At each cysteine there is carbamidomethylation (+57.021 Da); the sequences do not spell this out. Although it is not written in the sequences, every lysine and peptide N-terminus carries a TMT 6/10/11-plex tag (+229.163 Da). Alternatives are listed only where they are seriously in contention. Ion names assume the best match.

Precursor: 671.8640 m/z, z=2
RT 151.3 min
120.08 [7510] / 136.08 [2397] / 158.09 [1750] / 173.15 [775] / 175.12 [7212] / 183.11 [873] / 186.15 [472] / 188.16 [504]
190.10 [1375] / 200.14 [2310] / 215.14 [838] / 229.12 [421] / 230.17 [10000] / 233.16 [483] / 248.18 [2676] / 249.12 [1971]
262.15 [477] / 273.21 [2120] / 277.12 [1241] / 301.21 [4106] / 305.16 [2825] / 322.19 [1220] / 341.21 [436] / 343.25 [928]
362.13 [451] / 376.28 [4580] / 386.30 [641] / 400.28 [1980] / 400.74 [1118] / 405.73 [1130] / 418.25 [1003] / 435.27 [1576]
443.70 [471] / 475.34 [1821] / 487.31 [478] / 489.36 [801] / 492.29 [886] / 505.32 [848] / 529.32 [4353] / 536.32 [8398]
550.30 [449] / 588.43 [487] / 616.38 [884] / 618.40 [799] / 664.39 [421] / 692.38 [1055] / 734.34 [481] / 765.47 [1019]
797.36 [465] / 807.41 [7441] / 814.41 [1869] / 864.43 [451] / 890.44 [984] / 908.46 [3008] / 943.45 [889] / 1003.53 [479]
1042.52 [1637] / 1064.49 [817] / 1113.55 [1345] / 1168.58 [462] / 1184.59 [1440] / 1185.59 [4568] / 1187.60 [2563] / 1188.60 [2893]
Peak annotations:
imm. F: 120.08
imm. Y: 136.08
y1-NH3: 158.09
y1: 175.12
int TL: 215.14
int VE: 229.12
tag ion: 230.17
a1: 273.21
b1: 301.21
y2-NH3: 305.16
y2: 322.19
b2: 400.28
y3-NH3: 418.25
y3: 435.27
b3: 529.32
y4: 536.32
a4: 664.39
b4: 692.38
b5: 807.41
y6: 814.41
b6-H2O: 890.44
b6: 908.46
y7: 943.45
b7-H2O: 1003.53
y8: 1042.52
Candidate: AVEYDTLFR
Confidence: 99%
Modifications: only the fixed ones
Monoisotopic mass: 1341.7132 Da
Backbone bonds with an ion: 8 of 8
Source protein: AP-1 complex subunit gamma-like 2 (AP1G2, O75843)
Order taken from the database: none

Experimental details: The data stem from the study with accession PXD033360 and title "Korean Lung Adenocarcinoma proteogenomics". The sample was prepared from Homo sapiens. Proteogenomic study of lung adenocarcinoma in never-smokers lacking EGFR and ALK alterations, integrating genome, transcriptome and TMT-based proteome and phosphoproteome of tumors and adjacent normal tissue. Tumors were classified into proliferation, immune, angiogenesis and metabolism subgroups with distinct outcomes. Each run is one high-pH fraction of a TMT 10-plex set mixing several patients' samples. Conditions of this sample: material: lung tissue; clinical group: never-smoker lung adenocarcinoma without EGFR or ALK alteration; extract: tryptic peptides, high-pH reversed-phase fraction, global proteome; fraction: 16. Proteins were cut into peptides with trypsin. Tandem mass spectra were obtained on Q Exactive by means of HCD fragmentation.